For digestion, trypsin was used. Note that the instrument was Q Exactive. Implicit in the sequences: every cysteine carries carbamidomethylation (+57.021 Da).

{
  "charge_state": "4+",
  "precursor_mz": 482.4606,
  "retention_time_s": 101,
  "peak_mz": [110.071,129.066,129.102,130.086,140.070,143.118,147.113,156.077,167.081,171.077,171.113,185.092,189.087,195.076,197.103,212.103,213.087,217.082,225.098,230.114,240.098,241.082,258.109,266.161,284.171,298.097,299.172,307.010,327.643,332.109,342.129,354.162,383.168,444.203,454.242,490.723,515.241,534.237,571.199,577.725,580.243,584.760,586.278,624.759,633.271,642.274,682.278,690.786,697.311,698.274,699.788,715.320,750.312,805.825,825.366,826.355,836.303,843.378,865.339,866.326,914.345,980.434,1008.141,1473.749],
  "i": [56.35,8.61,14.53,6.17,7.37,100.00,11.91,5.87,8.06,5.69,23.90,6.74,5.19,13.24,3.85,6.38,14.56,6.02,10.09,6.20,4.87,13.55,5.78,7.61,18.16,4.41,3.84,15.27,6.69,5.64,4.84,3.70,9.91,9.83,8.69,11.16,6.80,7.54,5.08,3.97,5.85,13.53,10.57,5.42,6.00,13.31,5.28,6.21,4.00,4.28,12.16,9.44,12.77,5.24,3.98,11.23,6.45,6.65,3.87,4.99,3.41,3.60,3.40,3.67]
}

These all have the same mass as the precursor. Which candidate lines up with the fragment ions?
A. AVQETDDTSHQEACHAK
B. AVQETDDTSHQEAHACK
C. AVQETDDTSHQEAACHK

AVQETDDTSHQEAACHK, choice C.

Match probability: 0.99
Assigned peaks:
y1	147.113
y2	284.171
y3	444.203
y4	515.241
y5	586.278
y6	715.320
y7	843.378
y8	980.434
y8^2	490.723
y9^2	534.237
y10^2	584.760
y11^2	642.274
y12^2	699.788
y13^2	750.312
b2	171.113
b3	299.172
y1-H2O	129.102
y1-NH3	130.086
y2-H2O	266.161
y6-H2O	697.311
y7-H2O	825.366
y7-NH3	826.355
y11-H2O^2	633.271
y12-H2O^2	690.786
y14-H2O^2	805.825
a2	143.118
int(TS-H2O)	171.077
int(TS)	189.087
int(SH-CO)	197.103
int(TD)	217.082
int(SH)	225.098
int(QE-CO)	230.114
int(QE-H2O)	240.098
int(QE)	258.109
int(CH)	298.097
int(TDD)	332.109
imm(H)	110.071